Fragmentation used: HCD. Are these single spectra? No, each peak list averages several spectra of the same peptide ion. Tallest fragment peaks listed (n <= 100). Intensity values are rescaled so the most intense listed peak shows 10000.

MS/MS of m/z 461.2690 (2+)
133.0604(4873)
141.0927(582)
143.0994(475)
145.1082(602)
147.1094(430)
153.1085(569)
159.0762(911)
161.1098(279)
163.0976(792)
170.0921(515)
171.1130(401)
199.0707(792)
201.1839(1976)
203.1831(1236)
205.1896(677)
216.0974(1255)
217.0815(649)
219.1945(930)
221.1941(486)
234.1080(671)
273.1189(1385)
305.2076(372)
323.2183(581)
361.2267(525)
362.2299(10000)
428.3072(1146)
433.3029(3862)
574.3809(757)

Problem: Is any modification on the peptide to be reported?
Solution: Yes. On the peptide: an iTRAQ 8-plex tag on the N-terminus.

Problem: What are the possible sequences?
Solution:
1. (itraq8)-GVLGGTN - 0.99

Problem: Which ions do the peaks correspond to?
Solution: [(133.06, "y1"), (159.08, "internal GT"), (171.11, "internal LG"), (216.10, "y2-H2O"), (217.08, "y2-NH3"), (234.11, "y2"), (273.12, "y3-H2O"), (305.21, "cleaved tag"), (362.23, "b1"), (433.30, "a2"), (574.38, "b3")]

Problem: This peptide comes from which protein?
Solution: Germin-like protein subfamily 3 member 3 (GER3, P94072), residues 205 to 211.

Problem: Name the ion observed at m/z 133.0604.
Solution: m/z 133.0604: y1, the last residue (N), charge 1+.